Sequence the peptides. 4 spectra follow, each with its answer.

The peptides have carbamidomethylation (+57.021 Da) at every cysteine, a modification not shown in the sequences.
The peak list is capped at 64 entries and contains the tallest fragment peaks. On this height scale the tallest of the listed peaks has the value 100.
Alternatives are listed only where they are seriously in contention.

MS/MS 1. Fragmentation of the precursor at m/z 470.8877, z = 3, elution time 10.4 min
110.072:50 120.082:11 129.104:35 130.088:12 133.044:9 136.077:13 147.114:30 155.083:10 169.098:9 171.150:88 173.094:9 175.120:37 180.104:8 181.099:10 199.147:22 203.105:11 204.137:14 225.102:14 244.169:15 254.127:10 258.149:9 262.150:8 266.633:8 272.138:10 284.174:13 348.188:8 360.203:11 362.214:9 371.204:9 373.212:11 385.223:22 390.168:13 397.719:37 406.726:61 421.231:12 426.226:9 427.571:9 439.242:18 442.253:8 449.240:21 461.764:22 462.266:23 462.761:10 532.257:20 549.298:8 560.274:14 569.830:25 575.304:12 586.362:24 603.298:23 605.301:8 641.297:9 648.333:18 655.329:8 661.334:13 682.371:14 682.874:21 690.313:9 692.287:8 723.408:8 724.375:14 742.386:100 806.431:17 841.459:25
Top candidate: RDLM[Oxidation]ACAQTGSGK (confidence 0.99)
Modifications: oxidation on M4
Share of listed intensity explained: 23%
Backbone bonds with an ion: 9 of 12
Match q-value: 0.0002
Assignments:
110.072 50 ?
120.082 11 ?
129.104 35 y1-H2O
130.088 12 y1-NH3
133.044 9 immonium C(cam)
136.077 13 ?
147.114 30 y1
155.083 10 ?
169.098 9 ?
171.150 88 ?
173.094 9 ?
175.120 37 ?
180.104 8 ?
181.099 10 ?
199.147 22 ?
203.105 11 ?
204.137 14 y2
225.102 14 ?
244.169 15 ?
254.127 10 b2-H2O
258.149 9 ?
262.150 8 ?
266.633 8 b4^2
272.138 10 b2
284.174 13 ?
348.188 8 y4
360.203 11 ?
362.214 9 ?
371.204 9 ?
373.212 11 ?
385.223 22 b3
390.168 13 ?
397.719 37 ?
406.726 61 ?
421.231 12 ?
426.226 9 ?
427.571 9 ?
439.242 18 ?
442.253 8 ?
449.240 21 y5
461.764 22 ?
462.266 23 ?
462.761 10 ?
532.257 20 b4
549.298 8 ?
560.274 14 y6-NH3
569.830 25 ?
575.304 12 a5
586.362 24 ?
603.298 23 b5
605.301 8 ?
641.297 9 ?
648.333 18 y7
655.329 8 ?
661.334 13 ?
682.371 14 ?
682.874 21 ?
690.313 9 ?
692.287 8 ?
723.408 8 ?
724.375 14 ?
742.386 100 ?
806.431 17 ?
841.459 25 ?

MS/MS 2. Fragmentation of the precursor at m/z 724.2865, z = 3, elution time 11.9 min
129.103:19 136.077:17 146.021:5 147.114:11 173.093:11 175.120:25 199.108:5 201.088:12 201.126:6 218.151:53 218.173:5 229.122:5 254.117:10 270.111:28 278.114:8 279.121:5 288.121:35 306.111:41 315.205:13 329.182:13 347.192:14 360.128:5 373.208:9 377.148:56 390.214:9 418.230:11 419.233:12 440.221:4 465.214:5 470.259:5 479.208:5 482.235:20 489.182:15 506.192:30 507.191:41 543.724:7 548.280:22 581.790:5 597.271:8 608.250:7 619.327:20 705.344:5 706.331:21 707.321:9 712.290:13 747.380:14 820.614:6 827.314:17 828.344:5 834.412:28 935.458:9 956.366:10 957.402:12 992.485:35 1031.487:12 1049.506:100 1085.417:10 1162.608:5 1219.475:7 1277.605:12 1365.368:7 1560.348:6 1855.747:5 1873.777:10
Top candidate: KFNHDGEEEEEDDDYGSR (confidence 0.99)
Modifications: none
Share of listed intensity explained: 17%
Backbone bonds with an ion: 9 of 17
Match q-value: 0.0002
Protein match: Zinc finger CCCH domain-containing protein 14 (ZC3H14, Q6PJT7)
Residues: 307-324
Protein's organism: Homo sapiens
Assignments:
129.103 19 ?
136.077 17 immonium Y
146.021 5 ?
147.114 11 ?
173.093 11 ?
175.120 25 y1
199.108 5 ?
201.088 12 ?
201.126 6 ?
218.151 53 ?
218.173 5 ?
229.122 5 ?
254.117 10 ?
270.111 28 ?
278.114 8 ?
279.121 5 ?
288.121 35 ?
306.111 41 ?
315.205 13 ?
329.182 13 ?
347.192 14 ?
360.128 5 ?
373.208 9 ?
377.148 56 ?
390.214 9 b3
418.230 11 ?
419.233 12 ?
440.221 4 ?
465.214 5 y4-NH3
470.259 5 ?
479.208 5 b8^2
482.235 20 y4
489.182 15 ?
506.192 30 ?
507.191 41 ?
543.724 7 b9^2
548.280 22 ?
581.790 5 ?
597.271 8 y5
608.250 7 b10^2
619.327 20 ?
705.344 5 ?
706.331 21 ?
707.321 9 ?
712.290 13 y6
747.380 14 ?
820.614 6 ?
827.314 17 y7
828.344 5 ?
834.412 28 ?
935.458 9 ?
956.366 10 y8
957.402 12 b8
992.485 35 ?
1031.487 12 ?
1049.506 100 ?
1085.417 10 y9
1162.608 5 ?
1219.475 7 ?
1277.605 12 ?
1365.368 7 ?
1560.348 6 ?
1855.747 5 ?
1873.777 10 ?

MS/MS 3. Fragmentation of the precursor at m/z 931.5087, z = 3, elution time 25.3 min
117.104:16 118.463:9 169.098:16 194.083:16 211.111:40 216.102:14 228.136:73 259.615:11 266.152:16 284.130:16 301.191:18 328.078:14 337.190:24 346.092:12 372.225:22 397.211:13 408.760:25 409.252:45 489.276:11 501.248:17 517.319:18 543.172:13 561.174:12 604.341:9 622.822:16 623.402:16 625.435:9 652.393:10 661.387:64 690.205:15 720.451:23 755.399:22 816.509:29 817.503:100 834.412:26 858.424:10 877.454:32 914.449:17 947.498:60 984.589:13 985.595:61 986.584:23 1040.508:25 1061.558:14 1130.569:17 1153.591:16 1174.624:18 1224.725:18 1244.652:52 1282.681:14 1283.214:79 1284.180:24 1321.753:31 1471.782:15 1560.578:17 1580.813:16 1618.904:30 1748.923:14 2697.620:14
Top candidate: VQPGENSVLHLPEAPPAAPAPPPPKPGK (confidence 0.90)
Modifications: none
Share of listed intensity explained: 52%
Backbone bonds with an ion: 10 of 27
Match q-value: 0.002
Protein match: V-set and transmembrane domain-containing protein 2-like protein (VSTM2L, Q96N03)
Residues: 163-190
Protein's organism: Homo sapiens
Assignments:
117.104 16 ?
118.463 9 ?
169.098 16 int. AP
194.083 16 ?
211.111 40 b2-NH3
216.102 14 ?
228.136 73 b2
259.615 11 ?
266.152 16 int. APP
284.130 16 int. PGE
301.191 18 y3
328.078 14 ?
337.190 24 int. APPA
346.092 12 ?
372.225 22 ?
397.211 13 ?
408.760 25 ?
409.252 45 y8^2
489.276 11 ?
501.248 17 ?
517.319 18 int. PPPPK
543.172 13 ?
561.174 12 ?
604.341 9 y13-NH3^2
622.822 16 ?
623.402 16 y6
625.435 9 ?
652.393 10 ?
661.387 64 y14^2
690.205 15 ?
720.451 23 y7
755.399 22 ?
816.509 29 ?
817.503 100 y8
834.412 26 ?
858.424 10 ?
877.454 32 ?
914.449 17 ?
947.498 60 ?
984.589 13 ?
985.595 61 y10
986.584 23 ?
1040.508 25 ?
1061.558 14 b10
1130.569 17 ?
1153.591 16 ?
1174.624 18 b11
1224.725 18 y13
1244.652 52 ?
1282.681 14 ?
1283.214 79 y26^2
1284.180 24 ?
1321.753 31 y14
1471.782 15 b14
1560.578 17 ?
1580.813 16 ?
1618.904 30 y17
1748.923 14 ?
2697.620 14 ?

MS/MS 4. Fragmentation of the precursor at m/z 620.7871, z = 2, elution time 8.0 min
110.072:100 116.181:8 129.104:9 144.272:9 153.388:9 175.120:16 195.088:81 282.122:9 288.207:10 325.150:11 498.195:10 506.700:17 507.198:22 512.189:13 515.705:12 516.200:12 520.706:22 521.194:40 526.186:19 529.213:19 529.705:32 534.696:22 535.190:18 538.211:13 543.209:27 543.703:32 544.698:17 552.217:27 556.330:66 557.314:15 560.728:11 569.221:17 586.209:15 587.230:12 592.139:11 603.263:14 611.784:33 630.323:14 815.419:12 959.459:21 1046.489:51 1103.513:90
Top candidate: HGSGSGQSPSPSR (confidence 0.90)
Modifications: none
Share of listed intensity explained: 41%
Backbone bonds with an ion: 5 of 12
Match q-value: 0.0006
Protein match: Hornerin (HRNR, Q86YZ3)
Protein's organism: Homo sapiens
Assignments:
110.072 100 immonium H
116.181 8 ?
129.104 9 ?
144.272 9 ?
153.388 9 ?
175.120 16 y1
195.088 81 b2
282.122 9 b3
288.207 10 ?
325.150 11 ?
498.195 10 ?
506.700 17 ?
507.198 22 ?
512.189 13 ?
515.705 12 ?
516.200 12 ?
520.706 22 ?
521.194 40 ?
526.186 19 ?
529.213 19 ?
529.705 32 ?
534.696 22 ?
535.190 18 ?
538.211 13 ?
543.209 27 ?
543.703 32 ?
544.698 17 ?
552.217 27 ?
556.330 66 ?
557.314 15 ?
560.728 11 ?
569.221 17 ?
586.209 15 ?
587.230 12 ?
592.139 11 ?
603.263 14 ?
611.784 33 prec-H2O^2
630.323 14 y6
815.419 12 ?
959.459 21 y10
1046.489 51 y11
1103.513 90 y12

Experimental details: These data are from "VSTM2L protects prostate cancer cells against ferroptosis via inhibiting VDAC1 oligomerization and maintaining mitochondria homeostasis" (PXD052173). Sample organism: Homo sapiens. The proteins were cleaved with trypsin. The mass spectrometer used was Q Exactive HF, with HCD as the fragmentation method.